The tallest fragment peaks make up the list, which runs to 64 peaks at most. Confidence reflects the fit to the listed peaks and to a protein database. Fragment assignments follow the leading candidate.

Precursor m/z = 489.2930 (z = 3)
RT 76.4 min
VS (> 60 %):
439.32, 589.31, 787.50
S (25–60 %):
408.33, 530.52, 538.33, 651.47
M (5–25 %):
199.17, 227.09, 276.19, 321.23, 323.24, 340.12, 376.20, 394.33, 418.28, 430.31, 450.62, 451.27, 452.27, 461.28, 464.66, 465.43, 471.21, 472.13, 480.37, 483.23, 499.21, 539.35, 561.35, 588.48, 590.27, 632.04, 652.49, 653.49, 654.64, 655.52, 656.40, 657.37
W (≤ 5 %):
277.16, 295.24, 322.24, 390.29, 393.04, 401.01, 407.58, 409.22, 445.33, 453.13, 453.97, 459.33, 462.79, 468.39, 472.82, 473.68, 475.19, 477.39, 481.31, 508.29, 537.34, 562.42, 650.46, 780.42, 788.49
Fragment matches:
- y1 +K[TMTpro], 451.27
- y2 +S, 538.33
- y3 +L, 651.47
- y4 +E, 780.42
- y5^2 +P, 439.32
- b2 +[TMTpro]-FH, 589.31
- b4^2 +PE, 408.33
- b5^2 +L, 464.66
- y5-H2O^2, 430.31
- a2, 561.35
- parent-H2O^3, 483.23
- y2+i, 539.35
- b2+i, 590.27
- y3+i, 652.49
Best hit: [TMTpro]-FHPELSK[TMTpro] [confident]
PTMs: a TMTpro tag on the N-terminus and a TMTpro tag on K7; Formula: C56[13C]14H110N12[15N]4O17; Matched intensity: 48%; Bond coverage: 5 of 6; Taxon: Homo sapiens; Measured neutral mass: 1464.857 Da; Residues whose order the peaks leave open: F1-H2

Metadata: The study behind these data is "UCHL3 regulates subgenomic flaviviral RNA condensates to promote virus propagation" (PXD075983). Sample organism: Homo sapiens. Conditions of this sample: strain: HEK293; material: streptavidin pulldown of cell lysate; extract: biotinylated proteins (BASU proximity labelling, streptavidin enrichment); mixed conditions: ZIKV sfRNA-BoxB or control RNA motif, Zika virus or mock infection. Enzyme: trypsin. Instrument and fragmentation method: Q Exactive HF, CID. Expect fragment mass errors of up to 0.5 m/z.